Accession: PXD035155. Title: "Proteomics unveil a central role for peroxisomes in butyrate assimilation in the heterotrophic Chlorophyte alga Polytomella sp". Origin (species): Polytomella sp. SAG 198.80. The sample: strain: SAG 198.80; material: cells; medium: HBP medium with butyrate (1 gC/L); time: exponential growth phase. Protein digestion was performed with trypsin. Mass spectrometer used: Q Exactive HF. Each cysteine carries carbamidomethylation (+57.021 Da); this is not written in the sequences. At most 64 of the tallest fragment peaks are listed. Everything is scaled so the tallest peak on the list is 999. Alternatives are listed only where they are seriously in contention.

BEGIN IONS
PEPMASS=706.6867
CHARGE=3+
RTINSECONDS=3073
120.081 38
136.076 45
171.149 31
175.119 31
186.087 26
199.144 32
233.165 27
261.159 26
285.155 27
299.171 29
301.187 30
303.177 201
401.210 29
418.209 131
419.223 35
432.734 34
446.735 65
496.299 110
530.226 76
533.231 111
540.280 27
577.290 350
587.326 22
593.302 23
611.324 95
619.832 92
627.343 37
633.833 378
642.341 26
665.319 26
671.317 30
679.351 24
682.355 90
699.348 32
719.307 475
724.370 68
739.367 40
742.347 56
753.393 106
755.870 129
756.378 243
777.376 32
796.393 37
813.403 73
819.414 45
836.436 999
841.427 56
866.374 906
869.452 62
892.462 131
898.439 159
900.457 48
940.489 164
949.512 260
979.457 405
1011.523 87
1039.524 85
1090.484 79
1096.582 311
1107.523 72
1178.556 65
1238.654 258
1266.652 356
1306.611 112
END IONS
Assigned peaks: y1 +R (175.119); y2 +Q (303.177); y3 +D (418.209); y4 +D (533.231); y5 +W (719.307); y6 +F (866.374); y7 +L (979.457); y8 +Q (1107.523); y9 +A (1178.556); y11 +GA (1306.611); b2 +VV (199.144); b8 (699.348); b10 +LG (869.452); b11 +A (940.489); b12 +A (1011.523); y8-17 (1090.484); a2 (171.149); internal GLGA (299.171); immonium F (120.081)
Putative peptide: VVMGPGTGLGAAQLFWDDQR - firm
Modified residues: none
Molecular formula: C94H144N26O28S
Calculated mass: 2117.0364 Da
Intensity explained: 37%
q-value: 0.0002
Observed mass: 2117.038 Da
Probably mixed in: VLREEQHFNLPM[Oxidation]LGDYAVGQLFLPQDAHLR (5+, m/z 705.36): y4 (496.299); y5 (611.324); b5 (627.343); y7 (836.436); b7 (892.462); b8 (1039.524); y9 (1096.582); b10 (1266.652)